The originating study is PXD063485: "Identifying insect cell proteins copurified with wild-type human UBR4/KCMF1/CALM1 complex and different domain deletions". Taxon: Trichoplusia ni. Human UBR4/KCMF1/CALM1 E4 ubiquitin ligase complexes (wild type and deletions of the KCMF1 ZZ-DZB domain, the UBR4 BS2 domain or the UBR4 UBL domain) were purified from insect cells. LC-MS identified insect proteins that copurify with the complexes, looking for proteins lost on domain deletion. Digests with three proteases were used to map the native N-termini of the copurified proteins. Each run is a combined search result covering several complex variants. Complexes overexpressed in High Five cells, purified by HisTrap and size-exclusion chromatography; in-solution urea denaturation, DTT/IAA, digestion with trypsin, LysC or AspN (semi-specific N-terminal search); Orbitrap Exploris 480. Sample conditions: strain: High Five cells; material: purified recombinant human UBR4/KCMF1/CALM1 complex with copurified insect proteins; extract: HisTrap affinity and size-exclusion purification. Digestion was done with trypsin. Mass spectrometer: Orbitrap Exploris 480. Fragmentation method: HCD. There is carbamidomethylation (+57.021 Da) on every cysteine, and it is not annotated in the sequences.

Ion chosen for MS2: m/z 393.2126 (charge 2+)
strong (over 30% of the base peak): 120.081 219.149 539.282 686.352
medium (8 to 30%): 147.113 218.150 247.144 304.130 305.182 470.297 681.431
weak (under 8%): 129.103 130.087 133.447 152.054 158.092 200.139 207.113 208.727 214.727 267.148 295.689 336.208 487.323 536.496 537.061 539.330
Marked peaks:
147.113 → y1 +K
218.150 → y2 +A
539.282 → y5 +YSA
686.352 → y6 +F
247.144 → b2 +VF
129.103 → y1-H2O
130.087 → y1-NH3
200.139 → y2-H2O
219.149 → a2
120.081 → immonium F
Candidate: VFYSAAK
Assignment confidence: 0.50
Other possibilities: VFFSSAK (0.25)